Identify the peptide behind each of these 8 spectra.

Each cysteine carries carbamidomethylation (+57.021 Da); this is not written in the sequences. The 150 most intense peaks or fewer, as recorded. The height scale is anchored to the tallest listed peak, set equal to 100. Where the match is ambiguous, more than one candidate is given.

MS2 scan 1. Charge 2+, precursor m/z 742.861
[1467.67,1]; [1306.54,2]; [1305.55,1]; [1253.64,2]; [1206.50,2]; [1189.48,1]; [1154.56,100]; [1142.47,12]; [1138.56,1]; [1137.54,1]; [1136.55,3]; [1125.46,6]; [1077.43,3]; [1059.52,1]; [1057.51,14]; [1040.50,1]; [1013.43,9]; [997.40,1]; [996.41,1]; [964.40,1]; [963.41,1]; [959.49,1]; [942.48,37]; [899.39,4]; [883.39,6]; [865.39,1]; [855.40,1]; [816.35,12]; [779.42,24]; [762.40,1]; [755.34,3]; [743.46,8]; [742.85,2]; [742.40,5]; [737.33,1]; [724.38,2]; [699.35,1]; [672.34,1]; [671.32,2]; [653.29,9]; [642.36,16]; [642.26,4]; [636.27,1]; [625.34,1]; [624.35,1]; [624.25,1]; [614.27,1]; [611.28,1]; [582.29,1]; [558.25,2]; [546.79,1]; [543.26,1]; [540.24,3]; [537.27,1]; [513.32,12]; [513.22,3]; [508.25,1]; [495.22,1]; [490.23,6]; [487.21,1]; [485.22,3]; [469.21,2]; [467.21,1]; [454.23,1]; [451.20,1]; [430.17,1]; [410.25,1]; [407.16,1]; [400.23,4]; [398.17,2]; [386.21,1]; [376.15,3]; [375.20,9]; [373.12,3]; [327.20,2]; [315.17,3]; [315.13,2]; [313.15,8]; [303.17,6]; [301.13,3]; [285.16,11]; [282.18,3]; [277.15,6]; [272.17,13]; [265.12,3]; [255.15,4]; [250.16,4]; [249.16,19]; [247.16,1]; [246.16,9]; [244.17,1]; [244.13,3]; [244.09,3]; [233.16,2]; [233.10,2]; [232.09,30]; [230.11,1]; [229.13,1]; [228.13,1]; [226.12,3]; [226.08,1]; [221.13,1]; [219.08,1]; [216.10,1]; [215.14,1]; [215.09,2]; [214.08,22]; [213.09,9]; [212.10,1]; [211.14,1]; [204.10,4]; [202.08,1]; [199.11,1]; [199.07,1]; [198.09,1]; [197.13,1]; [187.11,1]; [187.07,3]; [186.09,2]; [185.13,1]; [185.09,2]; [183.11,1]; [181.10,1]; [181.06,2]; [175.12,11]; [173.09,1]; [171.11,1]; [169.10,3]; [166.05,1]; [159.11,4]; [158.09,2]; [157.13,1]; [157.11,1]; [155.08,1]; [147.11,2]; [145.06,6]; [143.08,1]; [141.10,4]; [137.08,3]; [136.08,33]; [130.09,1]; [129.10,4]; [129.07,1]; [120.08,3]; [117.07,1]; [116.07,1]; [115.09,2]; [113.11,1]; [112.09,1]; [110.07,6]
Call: SGSVPDYHELQPR - firm, 99%
Calculated mass: 1483.7056 Da; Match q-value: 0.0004; Observed mass: 1483.707 Da
What each peak is: y1 175.12, y2 272.17, y3 400.23, y4 513.32, y5 642.36, y6 779.42, y7 942.48, y8 1057.51, y9 1154.56, y10 1253.64, b2 145.06, b3 232.09, y1-H2O 157.11, y1-NH3 158.09, y2-NH3 255.15, y5-H2O 624.35, y9-H2O 1136.55, b3-H2O 214.08, b4-H2O 313.15, a2 117.07, a3 204.10, int. SV-CO 159.11, int. SV-H2O 169.10, int. PD-CO 185.09, int. SV 187.11, int. VP 197.13, int. PD 213.09, int. QP 226.12, int. GSV 244.13, int. YH 301.13, int. PDY 376.15, int. YHE 430.17, int. HELQ 508.25, int. YHEL 543.26, int. PDYHE 642.26, int. PDYHEL 755.34, H immonium 110.07, R-NH3 immonium 112.09, Y immonium 136.08, Y immonium 13C 137.08, b3-H2O 13C 215.09, b3 13C 233.10

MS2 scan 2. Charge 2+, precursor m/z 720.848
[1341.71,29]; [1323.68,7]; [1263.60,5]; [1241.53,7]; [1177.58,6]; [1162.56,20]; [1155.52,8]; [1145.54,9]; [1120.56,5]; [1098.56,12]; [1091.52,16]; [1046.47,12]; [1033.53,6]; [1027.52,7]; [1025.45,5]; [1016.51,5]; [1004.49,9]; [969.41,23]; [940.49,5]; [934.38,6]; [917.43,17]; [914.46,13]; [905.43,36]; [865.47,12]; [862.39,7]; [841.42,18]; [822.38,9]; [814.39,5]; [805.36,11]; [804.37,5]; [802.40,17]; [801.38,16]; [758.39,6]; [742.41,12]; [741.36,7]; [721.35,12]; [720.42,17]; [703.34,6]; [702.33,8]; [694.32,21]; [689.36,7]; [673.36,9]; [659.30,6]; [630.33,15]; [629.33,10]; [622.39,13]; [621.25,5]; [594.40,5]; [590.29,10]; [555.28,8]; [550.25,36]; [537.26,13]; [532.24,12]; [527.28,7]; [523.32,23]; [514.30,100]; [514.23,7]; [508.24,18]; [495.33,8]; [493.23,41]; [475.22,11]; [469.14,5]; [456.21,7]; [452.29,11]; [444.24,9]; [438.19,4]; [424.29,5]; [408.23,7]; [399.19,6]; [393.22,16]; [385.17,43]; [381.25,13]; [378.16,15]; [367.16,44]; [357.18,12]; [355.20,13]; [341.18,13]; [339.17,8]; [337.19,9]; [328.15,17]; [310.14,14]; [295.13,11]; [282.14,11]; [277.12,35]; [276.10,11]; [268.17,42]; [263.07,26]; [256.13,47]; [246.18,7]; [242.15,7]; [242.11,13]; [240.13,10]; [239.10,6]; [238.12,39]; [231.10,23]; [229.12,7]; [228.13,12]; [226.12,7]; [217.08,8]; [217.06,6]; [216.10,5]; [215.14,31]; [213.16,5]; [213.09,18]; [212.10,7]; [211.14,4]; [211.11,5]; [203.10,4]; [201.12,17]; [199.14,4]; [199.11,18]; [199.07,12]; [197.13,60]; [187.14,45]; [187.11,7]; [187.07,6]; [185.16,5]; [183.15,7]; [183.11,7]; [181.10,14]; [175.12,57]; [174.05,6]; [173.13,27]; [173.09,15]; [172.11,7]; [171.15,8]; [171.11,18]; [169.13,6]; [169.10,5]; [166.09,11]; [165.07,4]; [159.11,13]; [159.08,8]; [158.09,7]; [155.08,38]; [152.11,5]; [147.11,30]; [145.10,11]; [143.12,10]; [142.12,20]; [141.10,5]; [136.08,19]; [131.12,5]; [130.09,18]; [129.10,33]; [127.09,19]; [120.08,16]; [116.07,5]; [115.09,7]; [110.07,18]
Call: ITASVM(+15.99)QWDM(+15.99)VK - firm, 99%
Calculated mass: 1439.6789 Da; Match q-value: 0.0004; Observed mass: 1439.681 Da
What each peak is: y1 147.11, y2 246.18, y3 393.22, y4 508.24, y5 694.32, y6 822.38, y7 969.41, y9 1155.52, b2 215.14, y1-H2O 129.10, y1-NH3 130.09, y4-CH4SO 444.24, y6-CH4SO 758.39, y6-H2O 804.37, y6-NH3 805.36, y8-CH4SO 1004.49, y9-CH4SO 1091.52, y10-CH4SO 1162.56, y11-CH4SO 1263.60, b2-H2O 197.13, b3-H2O 268.17, b4-H2O 355.20, a2 187.14

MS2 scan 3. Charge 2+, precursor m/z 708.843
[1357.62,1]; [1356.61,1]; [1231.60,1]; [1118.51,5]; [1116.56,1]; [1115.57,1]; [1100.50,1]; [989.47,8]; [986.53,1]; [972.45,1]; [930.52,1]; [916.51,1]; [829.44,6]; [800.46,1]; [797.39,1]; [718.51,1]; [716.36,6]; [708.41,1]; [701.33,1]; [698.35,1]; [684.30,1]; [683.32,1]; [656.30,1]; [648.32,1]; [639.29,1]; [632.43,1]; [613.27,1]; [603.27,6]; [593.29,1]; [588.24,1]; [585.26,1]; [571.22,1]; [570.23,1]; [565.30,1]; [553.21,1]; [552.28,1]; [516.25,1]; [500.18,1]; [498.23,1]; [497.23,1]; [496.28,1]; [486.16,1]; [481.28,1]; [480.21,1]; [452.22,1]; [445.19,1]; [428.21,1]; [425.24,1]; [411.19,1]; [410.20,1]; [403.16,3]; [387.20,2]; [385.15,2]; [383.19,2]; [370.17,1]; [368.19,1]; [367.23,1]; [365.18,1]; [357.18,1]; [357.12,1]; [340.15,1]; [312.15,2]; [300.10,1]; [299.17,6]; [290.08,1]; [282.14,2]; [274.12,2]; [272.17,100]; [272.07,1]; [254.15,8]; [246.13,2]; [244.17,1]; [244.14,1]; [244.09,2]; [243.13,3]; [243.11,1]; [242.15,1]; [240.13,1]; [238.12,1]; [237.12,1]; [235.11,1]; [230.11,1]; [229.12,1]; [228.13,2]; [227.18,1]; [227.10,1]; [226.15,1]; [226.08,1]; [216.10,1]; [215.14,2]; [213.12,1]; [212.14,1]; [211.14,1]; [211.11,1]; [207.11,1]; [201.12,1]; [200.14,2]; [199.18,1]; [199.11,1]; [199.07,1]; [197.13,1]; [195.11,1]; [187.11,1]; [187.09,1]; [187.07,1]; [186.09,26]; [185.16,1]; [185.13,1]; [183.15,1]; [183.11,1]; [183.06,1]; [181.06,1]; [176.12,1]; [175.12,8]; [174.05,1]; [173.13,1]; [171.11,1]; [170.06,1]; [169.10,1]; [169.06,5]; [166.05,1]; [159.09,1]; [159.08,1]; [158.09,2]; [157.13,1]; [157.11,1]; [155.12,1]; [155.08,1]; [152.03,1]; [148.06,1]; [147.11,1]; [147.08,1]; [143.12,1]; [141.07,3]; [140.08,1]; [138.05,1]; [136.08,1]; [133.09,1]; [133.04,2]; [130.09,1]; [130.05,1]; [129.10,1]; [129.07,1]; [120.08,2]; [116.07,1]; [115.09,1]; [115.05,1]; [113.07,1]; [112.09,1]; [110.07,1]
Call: ANLECLLSEDPR - firm, 99%
Calculated mass: 1415.6715 Da; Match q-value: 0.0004; Observed mass: 1415.671 Da
What each peak is: y1 175.12, y2 272.17, y4 516.25, y5 603.27, y6 716.36, y7 829.44, y8 989.47, y9 1118.51, y10 1231.60, b2 186.09, b3 299.17, b4 428.21, b5 588.24, b6 701.33, y1-H2O 157.11, y3-NH3 370.17, y4-H2O 498.23, y6-H2O 698.35, y8-NH3 972.45, y9-H2O 1100.50, b2-NH3 169.06, b3-NH3 282.14, b4-H2O 410.20, b4-NH3 411.19, b5-H2O 570.23, b5-NH3 571.22, b6-H2O 683.32, b6-NH3 684.30, b7-NH3 797.39, a2 158.09, int. LS-CO 173.13, int. LS-H2O 183.11, int. LL-CO 199.18, int. NL-CO 200.14, int. LS 201.12, int. LE-CO 215.14, int. LL 227.18, int. NL 228.13, int. LE 243.13, int. CL-CO 246.13, int. CL 274.12, int. EC 290.08, int. NLE 357.18, int. LEC-H2O 385.15, int. CLL 387.20, int. LEC 403.16, R-NH3 immonium 112.09, C(cam) immonium 133.04, b2-NH3 13C 170.06, y1 13C 176.12, b2 13C 187.09, int. LE 13C 244.14

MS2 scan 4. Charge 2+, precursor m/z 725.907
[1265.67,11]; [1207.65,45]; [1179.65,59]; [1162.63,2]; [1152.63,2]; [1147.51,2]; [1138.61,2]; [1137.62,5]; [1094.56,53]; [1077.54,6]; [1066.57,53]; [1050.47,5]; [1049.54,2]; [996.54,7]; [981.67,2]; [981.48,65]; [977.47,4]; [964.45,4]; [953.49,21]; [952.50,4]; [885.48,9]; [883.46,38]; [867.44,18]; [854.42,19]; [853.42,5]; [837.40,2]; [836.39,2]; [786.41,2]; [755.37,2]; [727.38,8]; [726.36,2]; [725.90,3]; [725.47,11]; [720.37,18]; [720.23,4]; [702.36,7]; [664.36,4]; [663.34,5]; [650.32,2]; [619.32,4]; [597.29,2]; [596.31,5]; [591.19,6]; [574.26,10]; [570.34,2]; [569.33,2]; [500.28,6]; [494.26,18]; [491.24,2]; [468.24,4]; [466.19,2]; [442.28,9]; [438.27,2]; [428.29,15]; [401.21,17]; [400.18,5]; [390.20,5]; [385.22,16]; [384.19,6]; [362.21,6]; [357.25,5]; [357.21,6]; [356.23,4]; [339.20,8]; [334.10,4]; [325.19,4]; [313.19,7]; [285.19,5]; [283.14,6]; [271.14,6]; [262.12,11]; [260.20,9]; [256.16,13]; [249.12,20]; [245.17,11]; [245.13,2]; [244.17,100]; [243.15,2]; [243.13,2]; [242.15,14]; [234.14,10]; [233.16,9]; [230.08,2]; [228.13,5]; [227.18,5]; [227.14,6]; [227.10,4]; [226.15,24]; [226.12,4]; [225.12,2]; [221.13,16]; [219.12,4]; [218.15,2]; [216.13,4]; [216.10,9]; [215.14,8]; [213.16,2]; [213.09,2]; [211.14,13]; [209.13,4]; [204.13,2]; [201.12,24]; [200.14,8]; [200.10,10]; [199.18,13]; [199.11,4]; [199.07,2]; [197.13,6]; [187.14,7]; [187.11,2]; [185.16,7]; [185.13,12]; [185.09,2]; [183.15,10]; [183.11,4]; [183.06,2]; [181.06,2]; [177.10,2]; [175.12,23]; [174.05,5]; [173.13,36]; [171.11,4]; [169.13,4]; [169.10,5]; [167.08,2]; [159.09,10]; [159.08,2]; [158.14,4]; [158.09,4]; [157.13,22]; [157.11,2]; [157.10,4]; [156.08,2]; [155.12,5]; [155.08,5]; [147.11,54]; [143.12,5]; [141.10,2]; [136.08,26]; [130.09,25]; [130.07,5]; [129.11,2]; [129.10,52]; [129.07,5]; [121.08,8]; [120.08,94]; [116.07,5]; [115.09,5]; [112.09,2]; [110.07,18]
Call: RLDFSTFNLLPK - firm, 99%
Calculated mass: 1449.7980 Da; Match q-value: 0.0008; Observed mass: 1449.799 Da
What each peak is: y1 147.11, y2 244.17, y3 357.25, b3 385.22, b5 619.32, b6 720.37, b7 867.44, b8 981.48, b8²⁺ 491.24, b9 1094.56, b10 1207.65, y1-H2O 129.10, y1-NH3 130.09, y2-H2O 226.15, y2-NH3 227.14, b6-H2O 702.36, b8-NH3 964.45, b9-NH3 1077.54, a1 129.11, a9 1066.57, a10 1179.65, int. NLLP 438.27, R-NH3 immonium 112.09, F immonium 120.08, F immonium 13C 121.08, y2 13C 245.17

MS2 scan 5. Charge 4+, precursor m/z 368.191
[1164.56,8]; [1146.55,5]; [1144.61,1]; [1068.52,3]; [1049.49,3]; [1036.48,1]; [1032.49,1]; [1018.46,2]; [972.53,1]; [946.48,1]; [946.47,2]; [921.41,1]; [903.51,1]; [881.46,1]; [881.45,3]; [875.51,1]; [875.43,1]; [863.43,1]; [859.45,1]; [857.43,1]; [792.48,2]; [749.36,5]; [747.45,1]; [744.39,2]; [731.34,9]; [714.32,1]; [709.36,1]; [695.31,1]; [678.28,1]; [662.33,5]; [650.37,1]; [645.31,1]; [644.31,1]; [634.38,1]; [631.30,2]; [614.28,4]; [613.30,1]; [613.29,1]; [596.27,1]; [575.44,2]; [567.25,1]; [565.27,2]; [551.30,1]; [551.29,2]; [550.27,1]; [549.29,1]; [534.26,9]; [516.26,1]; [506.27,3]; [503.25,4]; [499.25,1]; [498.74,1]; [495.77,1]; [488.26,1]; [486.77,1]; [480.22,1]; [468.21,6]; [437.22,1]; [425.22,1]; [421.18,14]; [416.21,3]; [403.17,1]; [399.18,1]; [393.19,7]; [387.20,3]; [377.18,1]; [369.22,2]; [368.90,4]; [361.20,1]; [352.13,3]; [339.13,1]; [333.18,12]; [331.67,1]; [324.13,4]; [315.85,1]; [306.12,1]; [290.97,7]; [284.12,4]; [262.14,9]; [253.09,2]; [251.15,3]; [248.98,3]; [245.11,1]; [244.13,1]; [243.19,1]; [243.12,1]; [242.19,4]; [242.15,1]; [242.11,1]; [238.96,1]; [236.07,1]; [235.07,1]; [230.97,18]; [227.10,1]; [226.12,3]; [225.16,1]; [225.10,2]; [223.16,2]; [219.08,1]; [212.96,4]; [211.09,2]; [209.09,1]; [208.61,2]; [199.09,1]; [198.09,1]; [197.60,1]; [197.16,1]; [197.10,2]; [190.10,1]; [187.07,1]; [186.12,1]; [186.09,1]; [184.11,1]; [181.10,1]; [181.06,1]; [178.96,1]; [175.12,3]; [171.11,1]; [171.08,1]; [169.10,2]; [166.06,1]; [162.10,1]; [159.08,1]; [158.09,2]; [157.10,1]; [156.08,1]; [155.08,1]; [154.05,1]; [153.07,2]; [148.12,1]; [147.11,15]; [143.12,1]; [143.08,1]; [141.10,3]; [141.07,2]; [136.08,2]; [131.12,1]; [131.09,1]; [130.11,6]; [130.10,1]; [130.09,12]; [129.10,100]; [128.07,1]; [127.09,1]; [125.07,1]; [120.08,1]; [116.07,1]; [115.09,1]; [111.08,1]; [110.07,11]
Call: IKPADHIQSM(+15.99)ADK - firm, 99%
Calculated mass: 1468.7344 Da; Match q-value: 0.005; Observed mass: 1468.735 Da
What each peak is: y1 147.11, y2 262.14, y3 333.18, y4 480.22, y5 567.25, y5²⁺ 284.12, y6 695.31, b2 242.19, b8 903.51, b9²⁺ 495.77, b12²⁺ 662.33, y1-H2O 129.10, y1-NH3 130.09, y2-H2O 244.13, y2-NH3 245.11, y4-CH4SO 416.21, y5-CH4SO 503.25, y6-CH4SO 631.30, y6-NH3 678.28, y7-CH4SO 744.39, y8-CH4SO 881.45, y11-CH4SO 1164.56, b2-NH3 225.16, b9-H2O 972.53, b9-H2O²⁺ 486.77, b11-CH4SO 1144.61, a8 875.51, int. ADH 324.13, int. PADH 421.18, int. ADHI 437.22, int. PADHI 534.26, H immonium 110.07, H immonium 13C 111.08, y1-H2O 13C 130.11, y1-NH3 13C 131.09, y1 13C 148.12, b2 13C 243.19

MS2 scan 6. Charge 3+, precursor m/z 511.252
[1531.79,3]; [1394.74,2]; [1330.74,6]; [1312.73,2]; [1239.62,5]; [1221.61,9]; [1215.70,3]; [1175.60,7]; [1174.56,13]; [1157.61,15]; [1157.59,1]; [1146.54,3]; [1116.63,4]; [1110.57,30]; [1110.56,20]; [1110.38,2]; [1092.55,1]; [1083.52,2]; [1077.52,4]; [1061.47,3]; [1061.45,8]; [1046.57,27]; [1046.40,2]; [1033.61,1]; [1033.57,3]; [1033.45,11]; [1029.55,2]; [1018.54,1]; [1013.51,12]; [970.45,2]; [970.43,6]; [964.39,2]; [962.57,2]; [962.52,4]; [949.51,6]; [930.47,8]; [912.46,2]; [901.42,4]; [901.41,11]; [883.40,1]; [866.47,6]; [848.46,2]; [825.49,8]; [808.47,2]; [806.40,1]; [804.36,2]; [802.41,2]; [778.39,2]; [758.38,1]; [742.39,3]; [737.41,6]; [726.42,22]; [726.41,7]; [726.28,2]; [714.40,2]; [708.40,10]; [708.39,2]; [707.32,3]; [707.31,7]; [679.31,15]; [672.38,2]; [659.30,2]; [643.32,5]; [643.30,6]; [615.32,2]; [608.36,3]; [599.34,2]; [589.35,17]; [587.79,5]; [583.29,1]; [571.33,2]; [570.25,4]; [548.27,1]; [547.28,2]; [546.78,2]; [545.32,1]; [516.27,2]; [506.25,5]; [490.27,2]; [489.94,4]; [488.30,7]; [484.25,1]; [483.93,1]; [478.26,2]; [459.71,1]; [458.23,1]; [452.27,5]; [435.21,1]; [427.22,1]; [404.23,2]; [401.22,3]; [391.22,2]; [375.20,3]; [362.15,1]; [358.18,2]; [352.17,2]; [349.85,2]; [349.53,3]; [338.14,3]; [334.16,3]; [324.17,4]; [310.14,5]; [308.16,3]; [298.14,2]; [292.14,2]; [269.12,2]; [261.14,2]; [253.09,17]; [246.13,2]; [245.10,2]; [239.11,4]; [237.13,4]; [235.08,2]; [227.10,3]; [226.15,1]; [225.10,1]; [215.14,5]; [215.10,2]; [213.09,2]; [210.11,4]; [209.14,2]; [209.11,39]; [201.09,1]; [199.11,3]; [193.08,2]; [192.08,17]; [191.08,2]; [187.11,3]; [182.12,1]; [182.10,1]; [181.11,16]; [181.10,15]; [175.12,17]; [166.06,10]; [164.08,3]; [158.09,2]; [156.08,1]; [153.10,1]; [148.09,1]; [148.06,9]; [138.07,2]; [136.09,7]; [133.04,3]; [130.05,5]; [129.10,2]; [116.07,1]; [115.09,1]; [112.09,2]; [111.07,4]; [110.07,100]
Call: HDVM(+15.99)AHVHTLAER - good, 90%
Calculated mass: 1530.7361 Da; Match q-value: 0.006; Observed mass: 1530.734 Da
What each peak is: y1 175.12, y3 375.20, y8 962.52, y9 1033.57, b2 253.09, b3 352.17, b6 707.31, b12²⁺ 679.31, y1-NH3 158.09, y5-H2O 571.33, y6-H2O 708.39, y7-H2O²⁺ 404.23, b2-H2O 235.08, b3-H2O 334.16, b6-CH4SO 643.30, a2 225.10, a3 324.17, H immonium 110.07, R-NH3 immonium 112.09, H immonium 13C 111.07

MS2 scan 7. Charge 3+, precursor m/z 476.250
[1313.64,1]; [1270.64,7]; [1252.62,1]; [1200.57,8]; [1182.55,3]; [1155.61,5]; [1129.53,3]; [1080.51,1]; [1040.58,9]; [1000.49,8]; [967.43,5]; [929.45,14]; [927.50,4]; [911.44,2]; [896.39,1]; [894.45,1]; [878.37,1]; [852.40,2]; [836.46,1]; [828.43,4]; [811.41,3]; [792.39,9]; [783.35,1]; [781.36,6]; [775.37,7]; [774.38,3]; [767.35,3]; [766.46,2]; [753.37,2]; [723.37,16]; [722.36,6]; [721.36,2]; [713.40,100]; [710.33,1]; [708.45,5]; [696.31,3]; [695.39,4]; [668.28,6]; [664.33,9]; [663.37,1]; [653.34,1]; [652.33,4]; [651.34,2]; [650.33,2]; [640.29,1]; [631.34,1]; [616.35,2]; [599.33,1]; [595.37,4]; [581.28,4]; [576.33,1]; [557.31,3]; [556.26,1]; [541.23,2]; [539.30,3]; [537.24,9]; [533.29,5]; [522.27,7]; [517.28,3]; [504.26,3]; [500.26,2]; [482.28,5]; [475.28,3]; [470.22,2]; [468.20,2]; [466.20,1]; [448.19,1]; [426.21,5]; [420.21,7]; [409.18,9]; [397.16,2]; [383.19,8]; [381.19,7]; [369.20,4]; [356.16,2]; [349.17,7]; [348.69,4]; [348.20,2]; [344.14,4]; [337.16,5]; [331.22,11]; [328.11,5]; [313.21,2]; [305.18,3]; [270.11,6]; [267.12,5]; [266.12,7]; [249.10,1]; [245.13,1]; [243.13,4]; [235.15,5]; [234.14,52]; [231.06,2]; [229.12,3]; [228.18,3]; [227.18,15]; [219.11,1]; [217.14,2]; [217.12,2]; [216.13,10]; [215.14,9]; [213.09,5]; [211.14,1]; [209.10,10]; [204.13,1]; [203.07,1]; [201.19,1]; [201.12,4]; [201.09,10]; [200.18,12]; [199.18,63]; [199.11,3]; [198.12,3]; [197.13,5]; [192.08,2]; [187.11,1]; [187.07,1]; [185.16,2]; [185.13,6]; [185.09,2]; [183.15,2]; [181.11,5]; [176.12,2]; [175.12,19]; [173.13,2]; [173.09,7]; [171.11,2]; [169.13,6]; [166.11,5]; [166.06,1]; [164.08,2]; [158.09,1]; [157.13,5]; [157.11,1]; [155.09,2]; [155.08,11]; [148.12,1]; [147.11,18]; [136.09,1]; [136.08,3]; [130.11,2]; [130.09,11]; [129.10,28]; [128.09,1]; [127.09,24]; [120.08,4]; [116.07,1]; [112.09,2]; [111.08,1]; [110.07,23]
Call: LLAEAHQMLADSK - firm, 99%
Calculated mass: 1425.7286 Da; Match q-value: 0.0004; Observed mass: 1425.728 Da
What each peak is: y1 147.11, y2 234.14, y3 349.17, y4 420.21, y5 533.29, y6 664.33, y7 792.39, y8 929.45, y9 1000.49, y10 1129.53, y11 1200.57, y12 1313.64, b2 227.18, b8 894.45, y1-H2O 129.10, y1-NH3 130.09, y2-H2O 216.13, y2-NH3 217.12, y7-H2O 774.38, y7-NH3 775.37, y8-H2O 911.44, y11-H2O 1182.55, a2 199.18, int. AHQ 337.16, int. HQM 397.16, int. AEAH 409.18, int. AHQM 468.20, H immonium 110.07, H immonium 13C 111.08, y1-H2O 13C 130.11, y1 13C 148.12, a2 13C 200.18, a2 13C2 201.19, y2-H2O 13C 217.14, b2 13C 228.18, y2 13C 235.15

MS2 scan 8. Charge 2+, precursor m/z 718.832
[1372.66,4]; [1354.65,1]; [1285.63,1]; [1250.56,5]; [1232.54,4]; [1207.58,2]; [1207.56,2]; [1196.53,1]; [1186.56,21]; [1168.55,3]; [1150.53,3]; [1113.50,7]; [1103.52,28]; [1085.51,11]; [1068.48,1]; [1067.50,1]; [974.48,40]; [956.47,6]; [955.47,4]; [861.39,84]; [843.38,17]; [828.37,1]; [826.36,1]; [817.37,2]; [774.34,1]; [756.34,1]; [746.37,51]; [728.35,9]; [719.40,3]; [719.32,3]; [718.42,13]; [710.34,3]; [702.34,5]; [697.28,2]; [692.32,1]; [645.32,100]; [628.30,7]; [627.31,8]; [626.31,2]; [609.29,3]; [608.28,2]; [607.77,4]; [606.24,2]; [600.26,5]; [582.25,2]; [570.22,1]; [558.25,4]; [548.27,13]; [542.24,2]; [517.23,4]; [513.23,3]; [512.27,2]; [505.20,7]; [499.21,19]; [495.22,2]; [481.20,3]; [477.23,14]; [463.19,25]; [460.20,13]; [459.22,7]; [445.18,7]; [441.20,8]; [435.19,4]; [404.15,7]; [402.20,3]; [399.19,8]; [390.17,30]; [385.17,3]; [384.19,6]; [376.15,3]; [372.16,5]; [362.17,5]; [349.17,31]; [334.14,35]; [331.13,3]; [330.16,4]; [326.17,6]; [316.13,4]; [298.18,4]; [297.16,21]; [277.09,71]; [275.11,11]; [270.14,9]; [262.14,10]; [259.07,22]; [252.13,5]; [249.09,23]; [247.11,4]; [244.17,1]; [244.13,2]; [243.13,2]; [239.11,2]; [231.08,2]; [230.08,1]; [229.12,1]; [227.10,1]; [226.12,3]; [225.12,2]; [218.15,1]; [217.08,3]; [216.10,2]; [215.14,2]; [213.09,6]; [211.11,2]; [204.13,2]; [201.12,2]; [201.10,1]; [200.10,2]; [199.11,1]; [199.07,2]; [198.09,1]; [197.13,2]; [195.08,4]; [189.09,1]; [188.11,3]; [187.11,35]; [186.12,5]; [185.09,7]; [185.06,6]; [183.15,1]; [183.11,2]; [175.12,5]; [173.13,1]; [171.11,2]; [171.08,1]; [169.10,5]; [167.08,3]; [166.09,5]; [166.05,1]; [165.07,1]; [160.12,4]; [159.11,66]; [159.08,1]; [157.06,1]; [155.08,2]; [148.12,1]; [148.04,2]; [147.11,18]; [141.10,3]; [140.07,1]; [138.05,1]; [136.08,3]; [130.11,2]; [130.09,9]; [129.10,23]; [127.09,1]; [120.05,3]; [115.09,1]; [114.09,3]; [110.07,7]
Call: SVM(+15.99)EIDTPAQSDK - firm, 99%
Calculated mass: 1435.6501 Da; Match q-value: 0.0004; Protein: Pentatricopeptide repeat-containing protein 2, mitochondrial-like (LOC118265653, A0A2H1VPG8); Observed mass: 1435.649 Da
What each peak is: y1 147.11, y2 262.14, y3 349.17, y4 477.23, y5 548.27, y6 645.32, y7 746.37, y8 861.39, y9 974.48, y10 1103.52, y11 1250.56, b2 187.11, b3 334.14, b4 463.19, y1-H2O 129.10, y1-NH3 130.09, y2-H2O 244.13, y4-H2O 459.22, y4-NH3 460.20, y6-H2O 627.31, y6-NH3 628.30, y7-H2O 728.35, y8-H2O 843.38, y9-H2O 956.47, y10-H2O 1085.51, y11-CH4SO 1186.56, y11-H2O 1232.54, y12-CH4SO 1285.63, b2-H2O 169.10, b3-CH4SO 270.14, b3-H2O 316.13, b4-CH4SO 399.19, b4-H2O 445.18, b5-CH4SO 512.27, b5-H2O 558.25, b7-H2O 774.34, a2 159.11, a4 435.19, int. TP-CO 171.11, int. DT-CO 189.09, int. QS-H2O 198.09, int. DT-H2O 199.07, int. TP 199.11, int. AQ 200.10, int. ID-CO 201.12, int. EI-CO 215.14, int. QS 216.10, int. DT 217.08, int. EI-H2O 225.12, int. ID 229.12, int. EI 243.13, int. VM(+15.99) 247.11, int. M(+15.99)E-CO 249.09, int. M(+15.99)E-H2O 259.07, int. M(+15.99)E 277.09, int. PAQ 297.16, int. QSD 331.13, int. M(+15.99)EI-H2O 372.16, int. VM(+15.99)E 376.15, int. PAQS 384.19, int. DTPA 385.17, int. M(+15.99)EI 390.17, int. PAQSD 499.21, int. M(+15.99)EID 505.20, y1-H2O 13C 130.11, y1 13C 148.12, a2 13C 160.12, b2 13C 188.11

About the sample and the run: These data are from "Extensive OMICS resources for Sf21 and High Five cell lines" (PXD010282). Species listed for the study: Spodoptera frugiperda and Trichoplusia ni. Digestion of the proteins employed trypsin. Note that fragments of known charge are reported as if singly charged.